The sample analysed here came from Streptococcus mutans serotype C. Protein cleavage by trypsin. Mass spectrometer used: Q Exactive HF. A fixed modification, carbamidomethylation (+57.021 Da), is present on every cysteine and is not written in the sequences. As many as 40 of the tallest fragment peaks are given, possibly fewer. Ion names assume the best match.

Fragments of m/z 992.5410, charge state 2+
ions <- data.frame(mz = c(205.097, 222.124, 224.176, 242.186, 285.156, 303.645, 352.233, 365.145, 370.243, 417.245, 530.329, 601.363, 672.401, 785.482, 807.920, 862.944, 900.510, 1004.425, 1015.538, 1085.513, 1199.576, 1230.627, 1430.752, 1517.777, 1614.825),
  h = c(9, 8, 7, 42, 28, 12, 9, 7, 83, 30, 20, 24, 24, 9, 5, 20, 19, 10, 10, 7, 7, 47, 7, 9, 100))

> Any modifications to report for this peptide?
None to report.

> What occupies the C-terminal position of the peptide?
It is lysine (K).

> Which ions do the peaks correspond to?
{"y4": 417.25, "y5": 530.33, "y6": 601.36, "y7": 672.40, "y8": 785.48, "y9": 900.51, "y10": 1015.54, "y12": 1230.63, "y14": 1430.75, "y15": 1517.78, "y16": 1614.83, "y16²⁺": 807.92, "b2": 242.19, "b3": 370.24, "b11": 1199.58, "y17-H2O²⁺": 862.94, "b2-H2O": 224.18, "b3-H2O": 352.23, "int(LGN)": 285.16}

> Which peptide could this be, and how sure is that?
LKQPSSLSQDDIAALGNVK (confidence 99%)

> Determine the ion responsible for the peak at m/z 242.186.
mz=242.186; ion=b2; description=the first 2 residues (LK), charge 1+